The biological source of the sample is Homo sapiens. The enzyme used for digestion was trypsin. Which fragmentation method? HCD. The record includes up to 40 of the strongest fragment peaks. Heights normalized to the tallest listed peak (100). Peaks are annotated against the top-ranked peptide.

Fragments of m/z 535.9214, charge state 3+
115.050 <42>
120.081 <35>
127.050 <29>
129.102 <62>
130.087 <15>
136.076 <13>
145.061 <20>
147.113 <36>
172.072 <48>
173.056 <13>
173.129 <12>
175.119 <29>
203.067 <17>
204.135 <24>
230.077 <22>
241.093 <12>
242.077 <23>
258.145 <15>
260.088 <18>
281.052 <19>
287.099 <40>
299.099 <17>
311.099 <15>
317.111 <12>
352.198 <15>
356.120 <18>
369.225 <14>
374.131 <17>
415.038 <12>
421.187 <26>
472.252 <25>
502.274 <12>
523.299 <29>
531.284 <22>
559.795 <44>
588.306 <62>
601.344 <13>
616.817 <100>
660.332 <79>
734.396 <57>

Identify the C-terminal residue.
R, that is, arginine.

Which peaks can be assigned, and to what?
y1 +R = 175.119, y3 +PP = 369.225, y5 +PG = 523.299, y7 +PN = 734.396, y11++ = 531.284, y12++ +G = 559.795, y13++ +G = 588.306, y14++ +G = 616.817, y15++ +S = 660.332, b2 +GG = 115.050, b3 +G = 172.072, b4 +D = 287.099, b5 +S = 374.131, y3-NH3 = 352.198, b5-H2O = 356.120, int(SG-H2O) = 127.050, int(SG) = 145.061, int(GD) = 173.056, int(DS) = 203.067, int(GGD) = 230.077, int(GDS-H2O) = 242.077, int(GDS) = 260.088, int(GGDS) = 317.111

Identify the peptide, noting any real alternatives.
1) GGGDSGGGGGGRPNPGPPR	99%

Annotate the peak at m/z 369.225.
m/z: 369.225 | Ion: y3 | Description: the last 3 residues (PPR), charge 1+

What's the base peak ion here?
That's y14++ at m/z 616.817, in other words the last 14 residues (GGGGGGRPNPGPPR), charge 2+.